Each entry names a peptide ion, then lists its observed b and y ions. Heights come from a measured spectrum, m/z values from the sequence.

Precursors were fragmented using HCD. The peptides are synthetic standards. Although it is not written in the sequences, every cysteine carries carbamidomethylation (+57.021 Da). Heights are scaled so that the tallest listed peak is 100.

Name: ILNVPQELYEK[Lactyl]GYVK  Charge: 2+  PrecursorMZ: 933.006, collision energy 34
moz = 147.113 | intensity = 21 | annotation = y1+
moz = 227.175 | intensity = 69 | annotation = b2+
moz = 246.181 | intensity = 10 | annotation = y2+
moz = 341.218 | intensity = 100 | annotation = b3+
moz = 666.382 | intensity = 24 | annotation = y5+
moz = 713.367 | intensity = 9 | annotation = y11++
moz = 795.425 | intensity = 13 | annotation = y6+
moz = 958.488 | intensity = 14 | annotation = y7+
moz = 1328.673 | intensity = 9 | annotation = y10+
moz = 1425.726 | intensity = 26 | annotation = y11+

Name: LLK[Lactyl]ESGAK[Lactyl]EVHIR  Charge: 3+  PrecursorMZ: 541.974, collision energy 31
moz = 175.119 | intensity = 100 | annotation = y1+
moz = 213.135 | intensity = 36 | annotation = y3++
moz = 227.175 | intensity = 27 | annotation = b2+
moz = 288.203 | intensity = 21 | annotation = y2+
moz = 386.216 | intensity = 5 | annotation = b7++
moz = 425.262 | intensity = 40 | annotation = y3+
moz = 462.767 | intensity = 4 | annotation = y7++
moz = 486.274 | intensity = 5 | annotation = b8++
moz = 491.277 | intensity = 7 | annotation = y8++
moz = 534.793 | intensity = 47 | annotation = y9++
moz = 599.315 | intensity = 57 | annotation = y10++
moz = 653.373 | intensity = 41 | annotation = y5+
moz = 699.373 | intensity = 49 | annotation = y11++
moz = 755.915 | intensity = 13 | annotation = y12++
moz = 853.489 | intensity = 29 | annotation = y6+
moz = 924.526 | intensity = 6 | annotation = y7+
moz = 981.548 | intensity = 3 | annotation = y8+
moz = 1068.580 | intensity = 26 | annotation = y9+
moz = 1197.622 | intensity = 10 | annotation = y10+

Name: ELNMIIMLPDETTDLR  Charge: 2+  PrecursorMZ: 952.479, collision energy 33
moz = 175.119 | intensity = 72 | annotation = y1+
moz = 243.134 | intensity = 30 | annotation = b2+
moz = 288.203 | intensity = 100 | annotation = y2+
moz = 357.177 | intensity = 61 | annotation = b3+
moz = 488.217 | intensity = 30 | annotation = b4+
moz = 530.269 | intensity = 7 | annotation = y9++
moz = 734.368 | intensity = 23 | annotation = y6+
moz = 946.448 | intensity = 60 | annotation = y8+
moz = 1059.532 | intensity = 24 | annotation = y9+
moz = 1190.572 | intensity = 30 | annotation = y10+
moz = 1303.656 | intensity = 38 | annotation = y11+

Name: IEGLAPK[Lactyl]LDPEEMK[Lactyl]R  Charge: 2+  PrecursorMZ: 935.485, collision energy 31
moz = 175.119 | intensity = 85 | annotation = y1+
moz = 243.134 | intensity = 29 | annotation = b2+
moz = 300.155 | intensity = 69 | annotation = b3+
moz = 375.235 | intensity = 6 | annotation = y2+
moz = 413.239 | intensity = 9 | annotation = b4+
moz = 484.277 | intensity = 12 | annotation = b5+
moz = 506.276 | intensity = 14 | annotation = y3+
moz = 553.808 | intensity = 1 | annotation = b10++
moz = 581.329 | intensity = 2 | annotation = b6+
moz = 635.318 | intensity = 7 | annotation = y4+
moz = 693.850 | intensity = 47 | annotation = y10++
moz = 729.369 | intensity = 14 | annotation = y11++
moz = 764.361 | intensity = 1 | annotation = y5+
moz = 781.445 | intensity = 13 | annotation = b7+
moz = 848.429 | intensity = 1 | annotation = b14++
moz = 861.413 | intensity = 100 | annotation = y6+
moz = 894.529 | intensity = 2 | annotation = b8+
moz = 976.440 | intensity = 34 | annotation = y7+
moz = 1009.556 | intensity = 1 | annotation = b9+
moz = 1089.525 | intensity = 29 | annotation = y8+
moz = 1289.641 | intensity = 5 | annotation = y9+
moz = 1364.694 | intensity = 1 | annotation = b12+
moz = 1386.693 | intensity = 91 | annotation = y10+
moz = 1457.730 | intensity = 17 | annotation = y11+
moz = 1627.836 | intensity = 3 | annotation = y13+

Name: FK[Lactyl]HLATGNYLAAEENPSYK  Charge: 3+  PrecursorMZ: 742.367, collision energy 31
moz = 147.113 | intensity = 60 | annotation = y1+
moz = 199.108 | intensity = 9 | annotation = y3++
moz = 310.176 | intensity = 11 | annotation = y2+
moz = 348.192 | intensity = 8 | annotation = b2+
moz = 397.208 | intensity = 100 | annotation = y3+
moz = 469.217 | intensity = 2 | annotation = y8++
moz = 471.246 | intensity = 19 | annotation = b8++
moz = 485.251 | intensity = 28 | annotation = b3+
moz = 552.777 | intensity = 39 | annotation = b9++
moz = 598.335 | intensity = 27 | annotation = b4+
moz = 608.304 | intensity = 18 | annotation = y5+
moz = 609.319 | intensity = 21 | annotation = b10++
moz = 669.372 | intensity = 24 | annotation = b5+
moz = 737.346 | intensity = 21 | annotation = y6+
moz = 770.420 | intensity = 2 | annotation = b6+
moz = 827.441 | intensity = 6 | annotation = b7+
moz = 866.389 | intensity = 39 | annotation = y7+
moz = 937.426 | intensity = 66 | annotation = y8+
moz = 941.484 | intensity = 63 | annotation = b8+
moz = 958.463 | intensity = 10 | annotation = b17++
moz = 1008.463 | intensity = 87 | annotation = y9+
moz = 1104.547 | intensity = 50 | annotation = b9+
moz = 1121.547 | intensity = 16 | annotation = y10+
moz = 1284.611 | intensity = 2 | annotation = y11+
moz = 1288.668 | intensity = 2 | annotation = b11+
moz = 1359.706 | intensity = 2 | annotation = b12+
moz = 1617.791 | intensity = 2 | annotation = b14+

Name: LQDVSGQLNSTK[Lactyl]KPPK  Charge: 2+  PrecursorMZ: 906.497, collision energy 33
moz = 147.113 | intensity = 8 | annotation = y1+
moz = 242.150 | intensity = 25 | annotation = b2+
moz = 244.166 | intensity = 36 | annotation = y2+
moz = 341.218 | intensity = 100 | annotation = y3+
moz = 357.177 | intensity = 50 | annotation = b3+
moz = 456.245 | intensity = 8 | annotation = b4+
moz = 841.441 | intensity = 9 | annotation = b8+
moz = 971.552 | intensity = 10 | annotation = y8+
moz = 1084.636 | intensity = 12 | annotation = y9+
moz = 1269.716 | intensity = 17 | annotation = y11+
moz = 1356.748 | intensity = 29 | annotation = y12+
moz = 1570.844 | intensity = 10 | annotation = y14+

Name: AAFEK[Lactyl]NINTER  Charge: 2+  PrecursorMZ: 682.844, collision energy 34
moz = 143.081 | intensity = 12 | annotation = b2+
moz = 175.119 | intensity = 28 | annotation = y1+
moz = 290.150 | intensity = 16 | annotation = b3+
moz = 304.162 | intensity = 9 | annotation = y2+
moz = 405.209 | intensity = 18 | annotation = y3+
moz = 419.193 | intensity = 6 | annotation = b4+
moz = 473.751 | intensity = 4 | annotation = y7++
moz = 519.252 | intensity = 54 | annotation = y4+
moz = 611.807 | intensity = 2 | annotation = y9++
moz = 632.336 | intensity = 35 | annotation = y5+
moz = 647.325 | intensity = 1 | annotation = y10++
moz = 733.352 | intensity = 2 | annotation = b6+
moz = 746.379 | intensity = 100 | annotation = y6+
moz = 946.495 | intensity = 91 | annotation = y7+
moz = 1075.538 | intensity = 68 | annotation = y8+
moz = 1222.606 | intensity = 27 | annotation = y9+
moz = 1293.643 | intensity = 2 | annotation = y10+

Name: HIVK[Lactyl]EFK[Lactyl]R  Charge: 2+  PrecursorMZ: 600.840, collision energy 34
moz = 175.119 | intensity = 11 | annotation = y1+
moz = 251.150 | intensity = 35 | annotation = b2+
moz = 350.219 | intensity = 4 | annotation = b3+
moz = 375.235 | intensity = 2 | annotation = y2+
moz = 426.235 | intensity = 1 | annotation = y5++
moz = 475.769 | intensity = 1 | annotation = y6++
moz = 522.303 | intensity = 6 | annotation = y3+
moz = 550.335 | intensity = 2 | annotation = b4+
moz = 651.346 | intensity = 10 | annotation = y4+
moz = 679.377 | intensity = 2 | annotation = b5+
moz = 826.446 | intensity = 1 | annotation = b6+
moz = 851.462 | intensity = 26 | annotation = y5+
moz = 950.531 | intensity = 100 | annotation = y6+
moz = 1063.615 | intensity = 31 | annotation = y7+

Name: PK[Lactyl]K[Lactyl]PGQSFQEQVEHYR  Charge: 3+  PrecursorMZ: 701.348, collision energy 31
moz = 175.119 | intensity = 88 | annotation = y1+
moz = 238.124 | intensity = 6 | annotation = y3++
moz = 298.176 | intensity = 87 | annotation = b2+
moz = 338.182 | intensity = 64 | annotation = y2+
moz = 352.180 | intensity = 12 | annotation = y5++
moz = 390.716 | intensity = 3 | annotation = b6++
moz = 434.232 | intensity = 21 | annotation = b7++
moz = 475.241 | intensity = 35 | annotation = y3+
moz = 480.730 | intensity = 9 | annotation = y7++
moz = 498.292 | intensity = 100 | annotation = b3+
moz = 544.760 | intensity = 4 | annotation = y8++
moz = 571.796 | intensity = 7 | annotation = b9++
moz = 604.284 | intensity = 33 | annotation = y4+
moz = 618.294 | intensity = 22 | annotation = y9++
moz = 636.317 | intensity = 6 | annotation = b10++
moz = 652.366 | intensity = 16 | annotation = b5+
moz = 661.810 | intensity = 14 | annotation = y10++
moz = 703.352 | intensity = 53 | annotation = y5+
moz = 754.350 | intensity = 14 | annotation = y12++
moz = 780.425 | intensity = 3 | annotation = b6+
moz = 802.876 | intensity = 40 | annotation = y13++
moz = 831.411 | intensity = 58 | annotation = y6+
moz = 867.457 | intensity = 11 | annotation = b7+
moz = 902.934 | intensity = 27 | annotation = y14++
moz = 960.453 | intensity = 61 | annotation = y7+
moz = 1014.525 | intensity = 4 | annotation = b8+
moz = 1088.512 | intensity = 38 | annotation = y8+
moz = 1142.584 | intensity = 6 | annotation = b9+
moz = 1235.580 | intensity = 13 | annotation = y9+
moz = 1322.612 | intensity = 8 | annotation = y10+
moz = 1604.745 | intensity = 8 | annotation = y13+

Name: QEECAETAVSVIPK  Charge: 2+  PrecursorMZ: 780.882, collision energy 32
moz = 147.113 | intensity = 50 | annotation = y1+
moz = 244.166 | intensity = 100 | annotation = y2+
moz = 258.108 | intensity = 37 | annotation = b2+
moz = 357.250 | intensity = 9 | annotation = y3+
moz = 387.151 | intensity = 21 | annotation = b3+
moz = 456.318 | intensity = 4 | annotation = y4+
moz = 543.350 | intensity = 8 | annotation = y5+
moz = 547.182 | intensity = 1 | annotation = b4+
moz = 642.419 | intensity = 6 | annotation = y6+
moz = 652.332 | intensity = 4 | annotation = y12++
moz = 713.456 | intensity = 7 | annotation = y7+
moz = 814.503 | intensity = 7 | annotation = y8+
moz = 848.309 | intensity = 4 | annotation = b7+
moz = 943.546 | intensity = 8 | annotation = y9+
moz = 1014.583 | intensity = 19 | annotation = y10+
moz = 1174.614 | intensity = 5 | annotation = y11+
moz = 1303.656 | intensity = 8 | annotation = y12+

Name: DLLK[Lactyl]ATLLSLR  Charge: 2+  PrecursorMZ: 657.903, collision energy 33
moz = 175.119 | intensity = 45 | annotation = y1+
moz = 229.118 | intensity = 95 | annotation = b2+
moz = 288.203 | intensity = 12 | annotation = y2+
moz = 342.202 | intensity = 18 | annotation = b3+
moz = 375.235 | intensity = 21 | annotation = y3+
moz = 488.319 | intensity = 24 | annotation = y4+
moz = 601.403 | intensity = 15 | annotation = y5+
moz = 613.356 | intensity = 4 | annotation = b5+
moz = 702.451 | intensity = 52 | annotation = y6+
moz = 773.488 | intensity = 100 | annotation = y7+
moz = 973.604 | intensity = 44 | annotation = y8+
moz = 1086.688 | intensity = 8 | annotation = y9+

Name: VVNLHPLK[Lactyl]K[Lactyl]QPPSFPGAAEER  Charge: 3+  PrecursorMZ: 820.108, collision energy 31
moz = 175.119 | intensity = 67 | annotation = y1+
moz = 199.144 | intensity = 16 | annotation = b2+
moz = 304.162 | intensity = 9 | annotation = y2+
moz = 313.187 | intensity = 10 | annotation = b3+
moz = 365.180 | intensity = 6 | annotation = y7++
moz = 387.237 | intensity = 1 | annotation = b7++
moz = 426.271 | intensity = 8 | annotation = b4+
moz = 433.204 | intensity = 11 | annotation = y3+
moz = 504.241 | intensity = 6 | annotation = y4+
moz = 530.757 | intensity = 6 | annotation = y10++
moz = 563.330 | intensity = 36 | annotation = b5+
moz = 575.278 | intensity = 3 | annotation = y5+
moz = 579.283 | intensity = 100 | annotation = y11++
moz = 587.353 | intensity = 13 | annotation = b9++
moz = 632.300 | intensity = 12 | annotation = y6+
moz = 651.382 | intensity = 6 | annotation = b10++
moz = 660.383 | intensity = 5 | annotation = b6+
moz = 729.353 | intensity = 53 | annotation = y7+
moz = 748.435 | intensity = 2 | annotation = b12++
moz = 773.467 | intensity = 3 | annotation = b7+
moz = 876.421 | intensity = 4 | annotation = y8+
moz = 948.497 | intensity = 3 | annotation = y16++
moz = 963.453 | intensity = 8 | annotation = y9+
moz = 973.583 | intensity = 16 | annotation = b8+
moz = 1060.506 | intensity = 56 | annotation = y10+
moz = 1073.568 | intensity = 1 | annotation = y18++
moz = 1157.559 | intensity = 73 | annotation = y11+
moz = 1173.699 | intensity = 5 | annotation = b9+
moz = 1301.758 | intensity = 35 | annotation = b10+
moz = 1485.733 | intensity = 3 | annotation = y13+